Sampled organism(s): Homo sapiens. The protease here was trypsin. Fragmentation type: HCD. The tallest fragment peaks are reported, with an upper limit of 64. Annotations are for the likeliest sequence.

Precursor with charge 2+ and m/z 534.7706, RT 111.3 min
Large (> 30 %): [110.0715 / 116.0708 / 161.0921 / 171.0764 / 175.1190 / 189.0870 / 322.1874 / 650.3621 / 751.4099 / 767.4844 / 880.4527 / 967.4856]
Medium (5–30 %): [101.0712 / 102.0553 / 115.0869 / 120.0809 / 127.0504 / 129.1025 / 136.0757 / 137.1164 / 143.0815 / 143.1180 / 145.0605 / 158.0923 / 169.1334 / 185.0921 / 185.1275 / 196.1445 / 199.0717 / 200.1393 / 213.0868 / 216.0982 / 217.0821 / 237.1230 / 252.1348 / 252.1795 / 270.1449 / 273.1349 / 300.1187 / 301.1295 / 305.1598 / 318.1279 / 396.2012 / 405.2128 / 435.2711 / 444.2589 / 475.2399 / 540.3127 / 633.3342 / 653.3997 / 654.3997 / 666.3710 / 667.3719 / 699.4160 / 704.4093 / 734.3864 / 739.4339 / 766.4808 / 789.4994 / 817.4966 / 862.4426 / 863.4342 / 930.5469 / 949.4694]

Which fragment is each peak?
y6	751.4099
y7	880.4527
a2	161.0921
y1	175.1190
b2	189.0870
y5	650.3621
b2-H2O	171.0764
y2	322.1874
y8	967.4856
imm. E	102.0553
b3-H2O	300.1187
y3	435.2711
internal SE	217.0821
y7-H2O	862.4426
imm. F	120.0809
internal SE-H2O	199.0717
y6-NH3	734.3864
internal TN	216.0982
y7-NH3	863.4342
y2-NH3	305.1598
y5-NH3	633.3342
y8-H2O	949.4694
y8-H2O 2+	475.2399
y1-NH3	158.0923
b3	318.1279

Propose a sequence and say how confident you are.
TSETNTLFR
Certainty: 0.99
Not ruled out: none in contention

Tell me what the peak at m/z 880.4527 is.
It is y7 at m/z 880.4527: the last 7 residues (ETNTLFR), charge 1+.

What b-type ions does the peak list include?
b2 and b3.

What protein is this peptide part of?
Ras GTPase-activating protein 4 (RASA4, O43374), residues 335 to 343; it is shared, with other genes numbering 1.

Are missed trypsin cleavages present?
The peptide contains none.